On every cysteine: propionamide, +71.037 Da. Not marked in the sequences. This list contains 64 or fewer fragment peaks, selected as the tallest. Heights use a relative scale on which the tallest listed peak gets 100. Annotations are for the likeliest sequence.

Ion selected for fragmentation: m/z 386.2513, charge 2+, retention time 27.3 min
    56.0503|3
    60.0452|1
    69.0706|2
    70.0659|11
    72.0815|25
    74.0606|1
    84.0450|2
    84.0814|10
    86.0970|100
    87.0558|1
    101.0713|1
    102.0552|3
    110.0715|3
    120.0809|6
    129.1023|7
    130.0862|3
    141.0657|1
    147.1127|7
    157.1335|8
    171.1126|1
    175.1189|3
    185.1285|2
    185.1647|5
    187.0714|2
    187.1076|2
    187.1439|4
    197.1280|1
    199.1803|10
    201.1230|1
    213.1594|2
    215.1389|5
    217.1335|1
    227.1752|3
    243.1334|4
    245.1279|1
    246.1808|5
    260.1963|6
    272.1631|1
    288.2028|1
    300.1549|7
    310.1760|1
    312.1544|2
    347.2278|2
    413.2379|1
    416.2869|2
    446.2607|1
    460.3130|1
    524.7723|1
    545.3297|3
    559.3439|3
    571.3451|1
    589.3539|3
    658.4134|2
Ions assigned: 147.1127 -> y1, 246.1808 -> y2, 416.2869 -> y4, 545.3297 -> y5, 658.4134 -> y6, 227.1752 -> b2, 413.2379 -> b4, 129.1023 -> y1-H2O, 130.0862 -> y1-NH3, 199.1803 -> a2, 171.1126 -> int. GI, 185.1647 -> int. IV-CO, 187.0714 -> int. EG, 213.1594 -> int. IV, 215.1389 -> int. LE-CO, 243.1334 -> int. LE, 300.1549 -> int. LEG, 72.0815 -> immonium V, 84.0450 -> immonium E-H2O, 84.0814 -> immonium K-NH3, 86.0970 -> immonium L/I, 102.0552 -> immonium E
Possible identities:
  LLEGIVK, 95%
Chemical formula: C36H66N8O10 | Calculated monoisotopic mass: 770.4902 Da | Mass error: -2.8 ppm | Intensity explained: 73% | Bond coverage: 6 of 6 | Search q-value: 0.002 | Source protein: Nucleoporin NUP42 (NUP42, O15504) | Location: 116-122 | Observed mass: 770.488 Da

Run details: This one is from Homo sapiens. Proteolysis: trypsin. Fragmentation: HCD; instrument: Q Exactive HF.